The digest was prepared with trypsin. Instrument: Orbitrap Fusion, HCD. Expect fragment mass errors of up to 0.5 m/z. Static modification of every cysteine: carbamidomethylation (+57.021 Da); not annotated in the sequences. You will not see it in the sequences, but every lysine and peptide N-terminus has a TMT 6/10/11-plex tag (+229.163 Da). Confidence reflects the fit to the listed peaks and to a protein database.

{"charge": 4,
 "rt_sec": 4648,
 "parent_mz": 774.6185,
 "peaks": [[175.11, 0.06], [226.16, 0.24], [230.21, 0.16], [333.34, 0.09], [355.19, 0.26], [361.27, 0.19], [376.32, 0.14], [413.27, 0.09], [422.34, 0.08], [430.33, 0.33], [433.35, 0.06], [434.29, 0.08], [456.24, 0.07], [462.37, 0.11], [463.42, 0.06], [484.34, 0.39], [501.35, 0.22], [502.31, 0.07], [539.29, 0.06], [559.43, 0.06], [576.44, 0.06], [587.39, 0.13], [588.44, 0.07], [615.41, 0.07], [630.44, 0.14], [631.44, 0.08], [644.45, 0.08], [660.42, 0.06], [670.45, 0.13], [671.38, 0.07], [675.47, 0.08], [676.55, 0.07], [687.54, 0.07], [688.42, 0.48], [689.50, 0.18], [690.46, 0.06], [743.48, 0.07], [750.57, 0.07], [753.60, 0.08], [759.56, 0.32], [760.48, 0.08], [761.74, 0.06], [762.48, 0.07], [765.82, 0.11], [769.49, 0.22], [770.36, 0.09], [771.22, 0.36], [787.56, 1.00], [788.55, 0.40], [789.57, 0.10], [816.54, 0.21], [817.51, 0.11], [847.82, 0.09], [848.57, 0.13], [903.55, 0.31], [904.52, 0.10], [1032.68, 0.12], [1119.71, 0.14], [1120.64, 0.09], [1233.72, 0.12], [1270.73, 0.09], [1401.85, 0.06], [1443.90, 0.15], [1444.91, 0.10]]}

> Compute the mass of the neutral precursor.
3094.445 Da, the result of (m/z minus 1.00728) times 4.

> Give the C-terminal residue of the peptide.
Arginine, i.e. R.

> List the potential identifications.
MPETVPQEEMPGPPLNSESGEEAPTGR (0.99)

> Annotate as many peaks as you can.
| m/z | ion |
|---|---|
| 175.11 | y1 |
| 333.34 | y3 |
| 430.33 | y4 |
| 501.35 | y5 |
| 630.44 | y6 |
| 759.56 | y7 |
| 816.54 | y8 |
| 903.55 | y9 |
| 1119.71 | y11 |
| 1443.90 | y14 |
| 771.22 | y15++ |
| 847.82 | y17++ |
| 361.27 | b1 |
| 587.39 | b3 |
| 688.42 | b4 |
| 787.56 | b5 |
| 1270.73 | b9 |
| 1401.85 | b10 |
| 413.27 | y4-NH3 |
| 484.34 | y5-NH3 |
| 670.45 | b4-H2O |
| 769.49 | b5-H2O |
| 559.43 | a3 |
| 660.42 | a4 |
| 1032.68 | y10 or b17++ |
| 1233.72 | y12 or b21++ |
| 502.31 | y5 isotope |
| 671.38 | b4-H2O isotope |
| 689.50 | b4 isotope |
| 760.48 | y7 isotope |
| 770.36 | b5-H2O isotope |
| 788.55 | b5 isotope |
| 817.51 | y8 isotope |
| 904.52 | y9 isotope |
| 1120.64 | y11 isotope |
| 1444.91 | y14 isotope |

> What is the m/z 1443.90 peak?
m/z 1443.90 is due to y14, that is, the last 14 residues (PLNSESGEEAPTGR), charge 1+.

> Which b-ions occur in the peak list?
b1, b3, b4, b5, b9 and b10.

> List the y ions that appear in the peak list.
y1, y3, y4, y5, y6, y7, y8, y9, y11, y14, y15 and y17.

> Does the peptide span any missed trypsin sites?
No site was missed.